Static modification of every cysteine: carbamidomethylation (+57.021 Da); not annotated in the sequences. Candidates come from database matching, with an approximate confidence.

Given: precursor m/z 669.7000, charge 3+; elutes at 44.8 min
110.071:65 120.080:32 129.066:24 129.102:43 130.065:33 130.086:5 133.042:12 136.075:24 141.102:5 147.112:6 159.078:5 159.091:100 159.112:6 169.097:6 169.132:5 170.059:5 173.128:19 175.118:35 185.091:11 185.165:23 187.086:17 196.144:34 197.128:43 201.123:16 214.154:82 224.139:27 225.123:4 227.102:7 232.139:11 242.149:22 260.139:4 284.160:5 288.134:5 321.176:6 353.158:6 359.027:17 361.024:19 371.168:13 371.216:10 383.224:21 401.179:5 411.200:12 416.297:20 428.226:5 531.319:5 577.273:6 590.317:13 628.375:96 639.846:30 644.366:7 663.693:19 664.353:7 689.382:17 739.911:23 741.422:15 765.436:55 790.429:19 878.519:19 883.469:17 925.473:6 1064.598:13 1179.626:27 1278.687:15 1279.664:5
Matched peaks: 159.09: immonium W, 628.38: y5, 214.15: a2, 110.07: immonium H, 765.44: y6, 175.12: y1, 639.85: y10 2+, 224.14: b2-H2O, 1179.63: y9, 739.91: y12 2+, 242.15: b2, 383.22: y6 2+, 416.30: y3, 790.43: y13 2+, 878.52: y7, 173.13: internal TV-CO, 663.69: p-H2O 3+, 689.38: y11 2+, 883.47: y14 2+, 201.12: internal TV, 1278.69: y10, 590.32: y9 2+, 1064.60: y8, 411.20: b3-NH3, 925.47: b8-H2O, 401.18: internal VDW, 288.13: internal WT, 428.23: b3, 531.32: y4, 225.12: b2-NH3, 260.14: internal WT-CO
Suggested sequence: QIWTTVVDWIHPDLKR
Confidence in the match: near certain, 99%
Formula: C94H143N25O24; Mass error: +2.2 ppm; Cleavages seen: 13 of 15; Protein match: Complement factor I (CFI, P05156); Precursor neutral mass: 2006.078 Da; Stretches of unproven order: Q1-I2, L14-K15

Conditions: The biological material was derived from Homo sapiens. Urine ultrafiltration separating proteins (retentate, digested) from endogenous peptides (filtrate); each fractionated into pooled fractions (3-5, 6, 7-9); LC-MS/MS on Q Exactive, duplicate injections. Sample details: material: urine; clinical group: healthy; extract: protein fraction (ultrafiltration retentate, digested); fraction: fraction 7-9; method: LC-MS/MS, Q Exactive. Which fragmentation method? HCD.